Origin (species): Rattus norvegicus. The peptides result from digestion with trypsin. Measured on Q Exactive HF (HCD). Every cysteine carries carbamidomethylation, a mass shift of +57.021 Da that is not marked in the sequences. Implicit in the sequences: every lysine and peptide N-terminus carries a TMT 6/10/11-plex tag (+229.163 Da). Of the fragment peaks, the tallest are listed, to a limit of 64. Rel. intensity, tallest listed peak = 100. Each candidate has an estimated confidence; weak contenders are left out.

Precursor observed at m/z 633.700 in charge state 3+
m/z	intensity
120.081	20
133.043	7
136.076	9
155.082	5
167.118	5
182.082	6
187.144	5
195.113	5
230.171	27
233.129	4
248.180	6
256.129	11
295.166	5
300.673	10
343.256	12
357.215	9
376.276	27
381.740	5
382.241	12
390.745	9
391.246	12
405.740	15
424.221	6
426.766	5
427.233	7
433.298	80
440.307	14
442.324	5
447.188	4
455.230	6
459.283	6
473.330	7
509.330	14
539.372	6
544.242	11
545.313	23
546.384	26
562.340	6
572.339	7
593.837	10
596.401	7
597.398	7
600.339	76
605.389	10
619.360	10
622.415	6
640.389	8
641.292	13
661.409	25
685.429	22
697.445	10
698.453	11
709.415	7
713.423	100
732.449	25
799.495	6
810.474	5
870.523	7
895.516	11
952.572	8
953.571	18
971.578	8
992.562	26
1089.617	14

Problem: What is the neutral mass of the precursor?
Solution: 1898.078 Da; that is (m/z − 1.00728) times 3.

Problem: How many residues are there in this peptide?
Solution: Peptide length = 13 residues.

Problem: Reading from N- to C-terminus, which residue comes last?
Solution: It is lysine (K).

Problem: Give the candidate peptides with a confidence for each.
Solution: PICIPPPYADLGK
ID confidence: confident, 99%

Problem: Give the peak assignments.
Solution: imm C(cam) at 133.043; imm Y at 136.076; int PP-28 at 167.118; int PP at 195.113; intact tag at 230.171; y1 at 376.276; y2 at 433.298; b2 at 440.307; int PYAD at 447.188; int PPPY at 455.230; int PPYAD at 544.242; y8^2+ at 545.313; y3 at 546.384; a3 at 572.339; y9^2+ at 593.837; b3 at 600.339; int PPPYAD at 641.292; y4 at 661.409; a4 at 685.429; b4 at 713.423; y5 at 732.449; b5 at 810.474; y6 at 895.516; y7 at 992.562; y8 at 1089.617

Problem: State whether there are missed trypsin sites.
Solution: None present.

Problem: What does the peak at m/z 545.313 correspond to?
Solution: What appears at m/z 545.313 is y8^2+, namely the last 8 residues (PPYADLGK), charge 2+.